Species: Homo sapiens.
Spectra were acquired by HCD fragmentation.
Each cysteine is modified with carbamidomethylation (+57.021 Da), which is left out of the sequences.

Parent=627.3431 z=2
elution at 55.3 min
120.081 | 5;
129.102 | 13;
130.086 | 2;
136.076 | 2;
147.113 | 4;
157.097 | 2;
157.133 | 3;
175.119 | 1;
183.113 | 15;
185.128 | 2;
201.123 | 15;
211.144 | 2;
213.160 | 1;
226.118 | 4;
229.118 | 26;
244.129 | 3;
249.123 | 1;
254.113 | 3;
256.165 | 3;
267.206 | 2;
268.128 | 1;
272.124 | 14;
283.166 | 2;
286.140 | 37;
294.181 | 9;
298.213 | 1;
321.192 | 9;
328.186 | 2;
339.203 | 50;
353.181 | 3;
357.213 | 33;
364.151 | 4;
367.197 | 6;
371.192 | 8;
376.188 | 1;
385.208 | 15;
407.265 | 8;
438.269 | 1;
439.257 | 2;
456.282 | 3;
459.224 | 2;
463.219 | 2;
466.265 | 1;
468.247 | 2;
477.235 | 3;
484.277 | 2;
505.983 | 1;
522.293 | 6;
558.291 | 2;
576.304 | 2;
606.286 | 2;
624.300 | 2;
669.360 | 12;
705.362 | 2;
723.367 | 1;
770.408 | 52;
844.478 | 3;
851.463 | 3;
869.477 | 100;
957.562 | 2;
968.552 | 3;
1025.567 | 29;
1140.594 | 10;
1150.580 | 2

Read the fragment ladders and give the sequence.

Precursor (2+) at m/z 627.3431: neutral mass 1252.672 Da.

In the y series, reading runs from the C-terminus and begins at water plus a proton (19.018):
y1 147.113: +128.095 = K
y2 294.181: +147.068 = F
y3 407.265: +113.084 = L/I
y4 522.293: +115.028 = D
y5 669.360: +147.067 = F
y6 770.408: +101.048 = T
y7 869.477: +99.069 = V
y8 968.552: +99.075 = V
y9 1025.567: +57.015 = G
y10 1140.594: +115.027 = D
Beyond the last y ion, up to the whole peptide (MH+): 113.08 = L/I

Starting from a proton (1.007), the b series reads from the N-terminus:
b2 229.118: +228.111 = a gap that may be D + L/I, or E + V, or M + P (this step gives no order)
b3 286.140: +57.022 = G
b4 385.208: +99.068 = V
b5 484.277: +99.069 = V

Result: LDGVVTFDLFK, 1252.670 Da (calculated). The masses do not tell L from I, so that choice is not read from the ladders.

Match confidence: 99%
Annotated peaks: imm F = 120.081; y1-18 = 129.102; y1-17 = 130.086; y1 = 147.113; int. GV = 157.097; a2 = 201.123; b2 = 229.118; int. TF = 249.123; int. GVV = 256.165; b3-18 = 268.128; int. DGV = 272.124; b3 = 286.140; y2 = 294.181; a4 = 357.213; int. TFD = 364.151; b4-18 = 367.197; int. DGVV = 371.192; int. FDL = 376.188; b4 = 385.208; y3 = 407.265; a5 = 456.282; int. VTFD = 463.219; b5-18 = 466.265; int. TFDL = 477.235; b5 = 484.277; y4 = 522.293; y5 = 669.360; y6 = 770.408; y7-18 = 851.463; y7 = 869.477; y8 = 968.552; y9 = 1025.567; y10 = 1140.594